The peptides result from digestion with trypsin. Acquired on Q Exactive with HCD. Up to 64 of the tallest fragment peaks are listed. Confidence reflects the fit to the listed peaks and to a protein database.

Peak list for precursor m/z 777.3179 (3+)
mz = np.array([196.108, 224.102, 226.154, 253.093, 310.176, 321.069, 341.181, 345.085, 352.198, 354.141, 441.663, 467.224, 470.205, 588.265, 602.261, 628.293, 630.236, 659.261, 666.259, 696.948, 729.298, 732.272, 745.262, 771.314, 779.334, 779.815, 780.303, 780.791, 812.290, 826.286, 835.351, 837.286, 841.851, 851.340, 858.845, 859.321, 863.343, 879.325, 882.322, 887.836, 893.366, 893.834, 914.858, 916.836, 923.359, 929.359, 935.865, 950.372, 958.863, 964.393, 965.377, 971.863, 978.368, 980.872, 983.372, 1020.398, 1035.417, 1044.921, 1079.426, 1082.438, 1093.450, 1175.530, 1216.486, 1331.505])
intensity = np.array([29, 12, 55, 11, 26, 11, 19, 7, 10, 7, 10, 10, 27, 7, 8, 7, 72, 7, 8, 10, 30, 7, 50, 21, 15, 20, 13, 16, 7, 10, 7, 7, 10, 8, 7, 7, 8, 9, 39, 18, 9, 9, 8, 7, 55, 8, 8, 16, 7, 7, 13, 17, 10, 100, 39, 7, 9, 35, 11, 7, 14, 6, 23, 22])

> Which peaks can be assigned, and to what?
310.176	y2+
470.205	y3+
630.236	y4+
745.262	y5+
882.322	y6+
441.663	y6++
983.372	y7+
1082.438	y8+
887.836	y13++
923.359	y14++
980.872	y15++
1044.921	y16++
696.948	y16+++
1093.450	y17++
729.298	y17+++
879.325	y13-NH3++
971.863	y15-H2O++
224.102	b3-H2O+
352.198	b4-H2O+
467.224	b5-H2O+
841.851	b15-H2O++
771.314	precursor-H2O+++
226.154	int PK
253.093	int HD
321.069	int C[Carbamidomethyl]C[Carbamidomethyl]
341.181	int PKD
354.141	int THD
628.293	int PKDATD

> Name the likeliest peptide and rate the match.
GSPKDATDRC[Carbamidomethyl]C[Carbamidomethyl]VTHDC[Carbamidomethyl]C[Carbamidomethyl]YK
Confidence: 99%